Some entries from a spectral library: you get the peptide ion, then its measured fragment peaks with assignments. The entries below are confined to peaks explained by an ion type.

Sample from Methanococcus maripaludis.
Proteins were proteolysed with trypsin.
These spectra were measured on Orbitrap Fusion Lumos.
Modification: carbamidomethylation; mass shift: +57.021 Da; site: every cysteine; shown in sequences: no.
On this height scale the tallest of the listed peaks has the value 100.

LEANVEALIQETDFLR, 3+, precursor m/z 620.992
120.080:31.17 [immonium F]
175.118:27.98 [y1]
215.137:47.98 [a2]
243.133:23.94 [b2]
288.201:14.42 [y2]
414.197:20.76 [internal EANV]
435.270:30.77 [y3]
445.720:21.17 [y7-H2O++]
527.276:12.32 [b5]
550.298:29.74 [y4]
603.327:12.10 [y10++]
651.342:57.30 [y5]
656.319:13.88 [b6]
710.335:30.55 [b7-NH3]
727.357:46.74 [b7]
762.366:18.21 [y6-H2O]
780.383:100.00 [y6]
822.428:11.46 [b8-H2O]
823.417:22.98 [b8-NH3]
840.438:31.29 [b8]
890.432:19.50 [y7-H2O]
891.416:52.45 [y7-NH3]
908.442:96.97 [y7]
1021.513:32.89 [y8]
Chance of being right: 99%